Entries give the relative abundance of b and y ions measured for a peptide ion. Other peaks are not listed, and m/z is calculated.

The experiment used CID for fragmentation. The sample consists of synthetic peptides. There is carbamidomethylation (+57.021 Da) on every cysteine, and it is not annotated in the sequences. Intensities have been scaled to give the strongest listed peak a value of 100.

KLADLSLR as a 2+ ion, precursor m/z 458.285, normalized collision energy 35
175.119 | 3% <y1>; 242.186 | 7% <b2>; 288.203 | 2% <y2>
313.223 | 3% <b3>; 375.235 | 10% <y3>; 394.237 | 3% <y7 2+>
428.250 | 20% <b4>; 488.319 | 46% <y4>; 541.334 | 3% <b5>
603.346 | 20% <y5>; 628.366 | 1% <b6>; 674.383 | 100% <y6>
741.451 | 3% <b7>; 787.467 | 83% <y7>

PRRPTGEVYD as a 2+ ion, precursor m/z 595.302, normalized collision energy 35
254.161 | 5% <b2>; 297.108 | 8% <y2>; 333.196 | 5% <b6 2+>
397.717 | 61% <b7 2+>; 410.262 | 8% <b3>; 447.251 | 24% <b8 2+>
507.315 | 3% <b4>; 525.219 | 2% <y4>; 528.783 | 100% <b9 2+>
546.775 | 10% <y9 2+>; 665.384 | 2% <b6>; 780.341 | 12% <y7>
936.442 | 7% <y8>

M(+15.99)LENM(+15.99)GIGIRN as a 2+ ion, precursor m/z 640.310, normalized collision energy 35
261.127 | 12% <b2>; 289.162 | 38% <y2>; 390.169 | 16% <b3>
402.246 | 8% <y3>; 459.267 | 100% <y4>; 504.212 | 6% <b4>
510.251 | 3% <y9 2+>; 566.793 | 2% <y10 2+>; 572.352 | 8% <y5>
574.284 | 64% <b10 2+>; 629.373 | 20% <y6>; 651.248 | 7% <b5>
708.269 | 4% <b6>; 776.408 | 13% <y7>; 821.353 | 34% <b7>
878.375 | 4% <b8>; 890.451 | 34% <y8>; 991.459 | 20% <b9>
1019.494 | 24% <y9>; 1132.578 | 2% <y10>

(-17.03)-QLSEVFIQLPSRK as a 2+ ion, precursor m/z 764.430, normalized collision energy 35
225.123 | 1% <b2>; 303.214 | 1% <y2>; 312.155 | 8% <b3>
390.246 | 3% <y3>; 421.266 | 2% <y7 2+>; 441.198 | 34% <b4>
487.299 | 100% <y4>; 494.801 | 12% <y8 2+>; 540.266 | 76% <b5>
544.335 | 18% <y9 2+>; 600.383 | 69% <y5>; 608.856 | 5% <y10 2+>
652.372 | 10% <y11 2+>; 687.335 | 60% <b6>; 728.441 | 87% <y6>
800.419 | 28% <b7>; 841.525 | 64% <y7>; 928.477 | 3% <b8>
988.594 | 83% <y8>; 1041.562 | 21% <b9>; 1087.662 | 10% <y9>
1381.747 | 6% <b12>

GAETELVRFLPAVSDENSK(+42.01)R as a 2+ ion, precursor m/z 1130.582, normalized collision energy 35
345.224 | 1% <y2>; 432.257 | 1% <y3>; 488.199 | 1% <b5>
546.299 | 14% <y4>; 601.283 | 2% <b6>; 675.342 | 61% <y5>
700.351 | 2% <b7>; 702.859 | 2% <y12 2+>; 780.910 | 4% <y13 2+>
790.369 | 3% <y6>; 793.415 | 2% <b15 2+>; 830.444 | 2% <y14 2+>
856.452 | 10% <b8>; 857.936 | 3% <b16 2+>; 877.401 | 11% <y7>
886.986 | 27% <y15 2+>; 914.957 | 2% <b17 2+>; 951.508 | 3% <y16 2+>
958.473 | 4% <b18 2+>; 976.469 | 7% <y8>; 1002.031 | 58% <y17 2+>
1003.521 | 11% <b9>; 1043.526 | 2% <b19 2+>; 1047.506 | 2% <y9>
1066.553 | 11% <y18 2+>; 1102.071 | 2% <y19 2+>; 1116.605 | 27% <b10>
1144.559 | 46% <y10>; 1213.658 | 3% <b11>; 1257.643 | 17% <y11>
1284.695 | 6% <b12>; 1383.763 | 17% <b13>; 1404.712 | 23% <y12>
1470.795 | 4% <b14>; 1560.813 | 1% <y13>; 1585.822 | 100% <b15>
1714.865 | 14% <b16>; 1828.908 | 3% <b17>; 1915.940 | 3% <b18>

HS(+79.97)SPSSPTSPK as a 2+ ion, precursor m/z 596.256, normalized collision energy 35
244.166 | 45% <y2>; 305.065 | 28% <b2>; 331.198 | 7% <y3>
332.110 | 3% <b6 2+>; 352.185 | 2% <y7 2+>; 392.097 | 5% <b3>
400.711 | 4% <y8 2+>; 432.245 | 3% <y4>; 444.227 | 4% <y9 2+>
474.677 | 3% <b9 2+>; 489.149 | 4% <b4>; 523.203 | 8% <b10 2+>
529.298 | 62% <y5>; 576.181 | 15% <b5>; 616.330 | 5% <y6>
663.213 | 11% <b6>; 703.362 | 8% <y7>; 760.266 | 1% <b7>
800.415 | 100% <y8>; 861.314 | 1% <b8>; 887.447 | 70% <y9>
948.346 | 27% <b9>; 1054.445 | 24% <y10>

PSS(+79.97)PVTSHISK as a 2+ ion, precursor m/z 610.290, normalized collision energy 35
185.092 | 1% <b2>; 234.145 | 6% <y2>; 347.229 | 5% <y3>
352.090 | 18% <b3>; 434.748 | 4% <y8 2+>; 437.179 | 2% <b8 2+>
484.288 | 5% <y4>; 493.721 | 2% <b9 2+>; 518.247 | 7% <y9 2+>
537.237 | 4% <b10 2+>; 548.212 | 4% <b5>; 561.763 | 100% <y10 2+>
571.320 | 10% <y5>; 672.367 | 20% <y6>; 771.436 | 2% <y7>
868.489 | 38% <y8>; 873.350 | 2% <b8>; 986.434 | 6% <b9>
1035.487 | 2% <y9>; 1073.466 | 2% <b10>

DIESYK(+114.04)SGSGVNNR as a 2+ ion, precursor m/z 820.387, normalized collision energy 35
289.162 | 3% <y2>; 358.161 | 4% <b3>; 403.205 | 24% <y3>
445.193 | 6% <b4>; 502.273 | 6% <y4>; 516.763 | 6% <y9 2+>
559.295 | 33% <y5>; 598.294 | 9% <y10 2+>; 608.256 | 4% <b5>
641.810 | 28% <y11 2+>; 646.327 | 17% <y6>; 703.348 | 57% <y7>
706.332 | 25% <y12 2+>; 762.874 | 12% <y13 2+>; 790.380 | 100% <y8>
850.394 | 15% <b6>; 937.426 | 7% <b7>; 994.448 | 5% <b8>
1032.518 | 44% <y9>; 1081.480 | 5% <b9>; 1138.501 | 1% <b10>
1195.581 | 11% <y10>; 1237.570 | 13% <b11>; 1282.613 | 10% <y11>
1351.612 | 4% <b12>; 1411.656 | 2% <y12>; 1465.655 | 2% <b13>